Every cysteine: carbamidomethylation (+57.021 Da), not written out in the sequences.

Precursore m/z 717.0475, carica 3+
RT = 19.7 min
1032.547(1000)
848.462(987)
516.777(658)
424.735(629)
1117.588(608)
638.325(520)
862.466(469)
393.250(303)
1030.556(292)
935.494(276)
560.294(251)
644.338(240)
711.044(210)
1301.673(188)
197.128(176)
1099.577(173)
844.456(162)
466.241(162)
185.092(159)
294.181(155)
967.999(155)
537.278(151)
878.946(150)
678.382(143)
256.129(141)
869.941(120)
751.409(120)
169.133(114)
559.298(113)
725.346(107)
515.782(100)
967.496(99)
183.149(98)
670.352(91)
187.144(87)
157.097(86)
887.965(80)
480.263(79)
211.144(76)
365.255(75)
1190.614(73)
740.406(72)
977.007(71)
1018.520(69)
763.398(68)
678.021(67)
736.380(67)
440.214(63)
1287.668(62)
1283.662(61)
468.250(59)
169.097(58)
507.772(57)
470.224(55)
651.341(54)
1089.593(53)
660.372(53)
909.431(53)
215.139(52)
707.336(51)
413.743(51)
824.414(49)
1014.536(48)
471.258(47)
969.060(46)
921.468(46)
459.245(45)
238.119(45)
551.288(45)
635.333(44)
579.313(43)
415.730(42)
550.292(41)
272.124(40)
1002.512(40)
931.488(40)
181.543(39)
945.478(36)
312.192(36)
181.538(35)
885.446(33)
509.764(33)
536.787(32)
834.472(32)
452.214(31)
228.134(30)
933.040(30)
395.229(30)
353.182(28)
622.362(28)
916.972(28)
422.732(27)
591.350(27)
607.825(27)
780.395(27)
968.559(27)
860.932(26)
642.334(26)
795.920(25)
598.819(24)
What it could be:
1. VPPVPTSPSPASPSPITAGSFR | tentative
2. PVPVPTSPSPASPSPITAGSFR | tentative
Interpreted peaks (best match):
| m/z | ion |
|---|---|
| 157.097 | int. SP-CO |
| 169.097 | int. PA |
| 169.133 | a2 |
| 183.149 | int. PI-CO |
| 185.092 | int. SP |
| 187.144 | int. IT-CO |
| 197.128 | b2 |
| 211.144 | int. PI |
| 215.139 | int. IT |
| 238.119 | int. SPA-H2O |
| 256.129 | int. SPA |
| 272.124 | int. SPS |
| 294.181 | b3 |
| 312.192 | int. PIT |
| 353.182 | int. PSPA |
| 365.255 | a4 |
| 393.250 | b4 |
| 395.229 | int. PVPT |
| 415.730 | y8-H2O^2+ |
| 424.735 | y8^2+ |
| 440.214 | int. PSPAS |
| 459.245 | y9-H2O^2+ |
| 466.241 | y4 |
| 468.250 | y9^2+ |
| 470.224 | int. PTSPS |
| 507.772 | y10-H2O^2+ |
| 516.777 | y10^2+ |
| 537.278 | y5 |
| 551.288 | y11-H2O^2+ |
| 560.294 | y11^2+ |
| 579.313 | int. PPVPTS |
| 591.350 | b6 |
| 635.333 | y13-H2O^2+ |
| 638.325 | y6 |
| 644.338 | y13^2+ |
| 660.372 | b7-H2O |
| 678.382 | b7 |
| 711.044 | p-H2O^3+ |
| 736.380 | y15^2+ |
| 751.409 | y7 |
| 834.472 | a9 |
| 844.456 | b9-H2O |
| 848.462 | y8 |
| 862.466 | b9 |
| 869.941 | y18-H2O^2+ |
| 878.946 | y18^2+ |
| 935.494 | y9 |
| 967.999 | y20-H2O^2+ |
| 977.007 | y20^2+ |
| 1014.536 | y10-H2O |
| 1030.556 | b11 |
| 1032.547 | y10 |
| 1089.593 | a12 |
| 1099.577 | b12-H2O |
| 1117.588 | b12 |
| 1190.614 | y12 |
| 1283.662 | b14-H2O |
| 1287.668 | y13 |
| 1301.673 | b14 |

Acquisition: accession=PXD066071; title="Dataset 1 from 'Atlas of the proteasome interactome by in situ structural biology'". Taxon: Homo sapiens. In situ photo-crosslinking (SDA, UV) of HCT116 cells with a tagged proteasome subunit, followed by pull-down and crosslinking mass spectrometry to map proteasome interactions. These runs are size-exclusion fractions of enriched crosslinked peptides from the 26S proteasome, measured with a BoxCar method. Recorded for this sample: treatment: in situ SDA crosslinking with UV; fraction: SEC fraction 6. Proteins were proteolysed with trypsin. Run on Orbitrap Eclipse.